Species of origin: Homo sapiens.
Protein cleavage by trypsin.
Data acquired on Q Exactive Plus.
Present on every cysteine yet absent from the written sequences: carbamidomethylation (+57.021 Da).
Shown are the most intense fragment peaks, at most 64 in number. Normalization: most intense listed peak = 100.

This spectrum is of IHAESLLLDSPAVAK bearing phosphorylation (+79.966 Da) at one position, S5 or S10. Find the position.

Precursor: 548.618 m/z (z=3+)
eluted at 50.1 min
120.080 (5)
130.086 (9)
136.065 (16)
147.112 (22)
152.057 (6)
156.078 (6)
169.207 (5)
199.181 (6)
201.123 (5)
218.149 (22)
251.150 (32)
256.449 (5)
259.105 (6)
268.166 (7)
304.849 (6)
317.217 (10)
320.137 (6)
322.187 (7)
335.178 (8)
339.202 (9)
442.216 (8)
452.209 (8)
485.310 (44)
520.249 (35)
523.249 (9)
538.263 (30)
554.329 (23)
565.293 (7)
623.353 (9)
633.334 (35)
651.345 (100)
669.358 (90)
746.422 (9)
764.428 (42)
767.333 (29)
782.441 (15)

Site assignment: S10 (IHAESLLLDS(+79.97)PAVAK). Checked against b5 at 538.263, b6 at 651.345 and b7 at 764.428: S10 fits, no fit for S5.

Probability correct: 0.99
Interpreted peaks:
| m/z | ion |
|---|---|
| 147.112 | y1 |
| 218.149 | y2 |
| 317.217 | y3 |
| 485.310 | y5 |
| 767.333 | y7 |
| 251.150 | b2 |
| 322.187 | b3 |
| 538.263 | b5 |
| 651.345 | b6 |
| 764.428 | b7 |
| 130.086 | y1-NH3 |
| 201.123 | y2-NH3 |
| 554.329 | y6-H3PO4 |
| 669.358 | y7-H3PO4 |
| 335.178 | y7-H3PO4++ |
| 782.441 | y8-H3PO4 |
| 520.249 | b5-H2O |
| 633.334 | b6-H2O |
| 746.422 | b7-H2O |
| 623.353 | a6 |
| 268.166 | int PAV |
| 339.202 | int PAVA |